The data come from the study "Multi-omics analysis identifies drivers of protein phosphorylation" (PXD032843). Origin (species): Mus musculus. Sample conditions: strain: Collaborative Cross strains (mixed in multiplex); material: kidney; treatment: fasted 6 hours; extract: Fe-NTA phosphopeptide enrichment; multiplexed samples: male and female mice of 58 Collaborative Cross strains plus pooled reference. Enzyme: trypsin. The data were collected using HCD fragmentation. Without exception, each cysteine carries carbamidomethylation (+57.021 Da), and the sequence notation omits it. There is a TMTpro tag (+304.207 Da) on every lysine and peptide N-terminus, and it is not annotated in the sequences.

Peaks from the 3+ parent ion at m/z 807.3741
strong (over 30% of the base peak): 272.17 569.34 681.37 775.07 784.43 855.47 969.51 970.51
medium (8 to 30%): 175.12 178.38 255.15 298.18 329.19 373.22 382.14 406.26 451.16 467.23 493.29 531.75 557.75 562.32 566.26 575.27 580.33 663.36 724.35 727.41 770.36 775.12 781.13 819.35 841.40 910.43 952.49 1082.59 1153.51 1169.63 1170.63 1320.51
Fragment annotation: 175.12 y_1; 272.17 y_2; 373.22 y_3; 569.34 y_5; 727.41 y_7; 784.43 y_8; 855.47 y_9; 969.51 y_10; 1082.59 y_11; 1169.63 y_12; 406.26 b_1; 493.29 b_2; 580.33 b_3; 681.37 b_4; 841.40 b_5; 255.15 y_2-NH3; 952.49 y_10-NH3; 562.32 b_3-H2O; 663.36 b_4-H2O; 910.43 b_6-H3PO4; 1153.51 b_8-H3PO4; 1320.51 b_9-H2O; 298.18 internal TPV; 970.51 y_10 M+1; 1170.63 y_12 M+1
Possible sequences:
- TSSTCS(ph)NESLNAGGTPVTPR 0.98
Mods: phosphorylation on S6 | Elemental formula: C88[13C]7H160N27[15N]2O40PS | Theoretical neutral mass: 2419.1011 Da | Precursor error: -0.3 ppm | Explained intensity: 78% | Bond coverage: 15 of 19 | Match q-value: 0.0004 | From protein: TBC1 domain family member 4 (Tbc1d4, Q8BYJ6) | Position in protein: 756-775 | Protein's organism: Mus musculus | Observed mass: 2419.100 Da